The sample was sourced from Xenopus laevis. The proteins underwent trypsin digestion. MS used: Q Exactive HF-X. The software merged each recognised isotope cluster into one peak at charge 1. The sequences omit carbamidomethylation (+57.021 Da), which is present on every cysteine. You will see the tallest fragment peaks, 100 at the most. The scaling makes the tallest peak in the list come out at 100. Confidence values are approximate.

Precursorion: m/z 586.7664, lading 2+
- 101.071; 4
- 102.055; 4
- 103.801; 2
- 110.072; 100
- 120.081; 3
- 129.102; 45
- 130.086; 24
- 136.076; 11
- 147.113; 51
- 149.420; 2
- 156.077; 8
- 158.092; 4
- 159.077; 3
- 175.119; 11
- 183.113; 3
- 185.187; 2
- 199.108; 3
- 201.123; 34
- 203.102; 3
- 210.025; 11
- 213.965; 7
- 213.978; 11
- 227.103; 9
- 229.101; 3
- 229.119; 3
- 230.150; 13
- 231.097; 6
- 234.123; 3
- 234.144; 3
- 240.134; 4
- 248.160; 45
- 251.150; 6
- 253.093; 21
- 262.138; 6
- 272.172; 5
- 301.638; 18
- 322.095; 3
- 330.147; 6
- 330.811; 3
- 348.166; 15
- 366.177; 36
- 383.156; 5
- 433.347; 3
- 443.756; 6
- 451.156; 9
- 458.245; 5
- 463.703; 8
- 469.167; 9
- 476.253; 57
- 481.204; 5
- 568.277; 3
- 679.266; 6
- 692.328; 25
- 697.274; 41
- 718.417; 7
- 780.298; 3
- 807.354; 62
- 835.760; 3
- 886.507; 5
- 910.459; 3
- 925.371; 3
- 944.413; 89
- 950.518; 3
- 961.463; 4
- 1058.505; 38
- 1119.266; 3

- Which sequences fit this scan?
  DLHN(+0.98)SEPMTK
Estimated probability: 99%

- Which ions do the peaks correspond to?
  * 147.113 = y1
* 248.160 = y2
* 476.253 = y4
* 692.328 = y6
* 807.354 = y7
* 944.413 = y8
* 229.119 = b2
* 366.177 = b3
* 481.204 = b4
* 697.274 = b6
* 925.371 = b8
* 129.102 = y1-H2O
* 130.086 = y1-NH3
* 230.150 = y2-H2O
* 458.245 = y4-H2O
* 463.703 = y8-H2O²⁺
* 348.166 = b3-H2O
* 679.266 = b6-H2O
* 201.123 = a2
* 199.108 = internal EP-CO
* 227.103 = internal EP
* 229.101 = internal PM
* 251.150 = internal LH
* 253.093 = internal HN(+0.98)
* 330.147 = internal PMT
* 469.167 = internal HN(+0.98)SE
* 102.055 = imm(E)
* 110.072 = imm(H)

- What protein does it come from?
  Apolipoprotein C-I (apoc1.L, A0A1L8FN76), residues 60 to 69; the same sequence is also encoded elsewhere (other genes: 1).

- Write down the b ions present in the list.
  b2, b3, b4, b6 and b8.

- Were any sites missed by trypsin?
  No site was missed.